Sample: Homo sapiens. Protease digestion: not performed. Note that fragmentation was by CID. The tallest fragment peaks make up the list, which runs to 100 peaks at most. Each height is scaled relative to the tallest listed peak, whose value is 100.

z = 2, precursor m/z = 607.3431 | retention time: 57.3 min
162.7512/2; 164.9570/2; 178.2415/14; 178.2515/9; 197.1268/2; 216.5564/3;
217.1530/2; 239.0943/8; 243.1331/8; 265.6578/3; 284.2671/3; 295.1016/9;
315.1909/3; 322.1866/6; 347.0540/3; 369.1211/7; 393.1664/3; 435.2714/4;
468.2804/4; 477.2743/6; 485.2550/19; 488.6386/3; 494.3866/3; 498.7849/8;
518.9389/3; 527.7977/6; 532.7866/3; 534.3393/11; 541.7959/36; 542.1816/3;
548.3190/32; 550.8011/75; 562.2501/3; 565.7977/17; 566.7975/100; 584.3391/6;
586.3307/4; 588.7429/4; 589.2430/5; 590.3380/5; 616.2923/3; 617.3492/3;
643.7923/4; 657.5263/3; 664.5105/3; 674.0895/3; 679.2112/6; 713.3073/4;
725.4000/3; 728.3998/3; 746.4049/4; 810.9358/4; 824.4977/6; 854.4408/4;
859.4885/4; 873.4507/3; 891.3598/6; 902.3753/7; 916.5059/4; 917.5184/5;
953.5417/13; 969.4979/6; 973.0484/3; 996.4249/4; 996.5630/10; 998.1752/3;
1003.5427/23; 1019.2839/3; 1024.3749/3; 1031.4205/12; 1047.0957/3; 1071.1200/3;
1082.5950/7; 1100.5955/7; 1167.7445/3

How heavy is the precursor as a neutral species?
1212.672 Da. Working: subtract the proton mass 1.00728 from the m/z, then multiply by 2.

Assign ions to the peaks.
| m/z | ion |
|---|---|
| 746.4049 | y6 |
| 859.4885 | y7 +I |
| 916.5059 | y8 +G |
| 1003.5427 | y9 +S |
| 1100.5955 | y10 +P |
| 550.8011 | y10^2+ |
| 468.2804 | b5 |
| 824.4977 | b8 +RSL |
| 953.5417 | b9 +E |
| 477.2743 | b9^2+ |
| 541.7959 | b10^2+ +E |
| 243.1331 | y2-18 |
| 728.3998 | y6-18 |
| 532.7866 | b10-18^2+ |

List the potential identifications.
IPSGIRSLEEL
Reliability: confident, 99%
Runners-up: none found

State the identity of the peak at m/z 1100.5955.
The signal at m/z 1100.5955 corresponds to y10, namely the last 10 residues (PSGIRSLEEL), charge 1+.

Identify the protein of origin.
Echinoderm microtubule-associated protein-like 3 (EML3, Q32P44), residues 229 to 239.

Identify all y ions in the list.
y6, y7, y8, y9 and y10.